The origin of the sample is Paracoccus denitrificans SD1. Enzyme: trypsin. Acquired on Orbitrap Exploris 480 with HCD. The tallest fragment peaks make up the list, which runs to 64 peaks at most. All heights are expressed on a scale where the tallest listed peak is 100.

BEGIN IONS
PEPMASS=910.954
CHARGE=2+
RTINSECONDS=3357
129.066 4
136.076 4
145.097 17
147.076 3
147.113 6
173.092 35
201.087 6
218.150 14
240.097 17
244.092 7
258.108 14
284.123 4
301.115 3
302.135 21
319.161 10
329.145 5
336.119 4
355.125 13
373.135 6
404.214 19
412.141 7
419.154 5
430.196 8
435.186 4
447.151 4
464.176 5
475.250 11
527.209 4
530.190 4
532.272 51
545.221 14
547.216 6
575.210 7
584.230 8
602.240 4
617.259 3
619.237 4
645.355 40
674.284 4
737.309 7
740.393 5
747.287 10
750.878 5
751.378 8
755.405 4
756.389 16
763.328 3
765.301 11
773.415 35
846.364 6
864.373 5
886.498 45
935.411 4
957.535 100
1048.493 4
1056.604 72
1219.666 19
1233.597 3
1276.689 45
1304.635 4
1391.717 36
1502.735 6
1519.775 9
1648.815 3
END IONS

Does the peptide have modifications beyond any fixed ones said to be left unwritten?
Modifications to report: none.

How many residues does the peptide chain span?
It has 18 residues.

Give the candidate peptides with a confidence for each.
TAEQDGYVALQLGAGEAK 0.99

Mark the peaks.
129.066 (internal GA); 136.076 (imm Y); 145.097 (a_2); 147.113 (y_1); 173.092 (b_2); 201.087 (internal AE); 218.150 (y_2); 240.097 (internal EQ-H2O); 244.092 (internal QD); 258.108 (internal EQ); 284.123 (b_3-H2O); 301.115 (internal QDG); 302.135 (b_3); 329.145 (internal AEQ); 336.119 (internal DGY); 355.125 (internal EQD-H2O); 373.135 (internal EQD); 404.214 (y_4); 430.196 (b_4); 435.186 (internal DGYV); 464.176 (internal QDGY); 475.250 (y_5); 527.209 (b_5-H2O); 532.272 (y_6); 545.221 (b_5); 584.230 (b_6-H2O); 602.240 (b_6); 645.355 (y_7); 737.309 (a_7); 747.287 (b_7-H2O); 755.405 (y_8-H2O); 756.389 (y_8-NH3); 765.301 (b_7); 773.415 (y_8); 846.364 (b_8-H2O); 864.373 (b_8); 886.498 (y_9); 935.411 (b_9); 957.535 (y_10); 1048.493 (b_10); 1056.604 (y_11); 1219.666 (y_12); 1276.689 (y_13); 1391.717 (y_14); 1502.735 (y_15-NH3); 1519.775 (y_15); 1648.815 (y_16)

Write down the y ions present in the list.
y1, y2, y4, y5, y6, y7, y8, y9, y10, y11, y12, y13, y14, y15 and y16.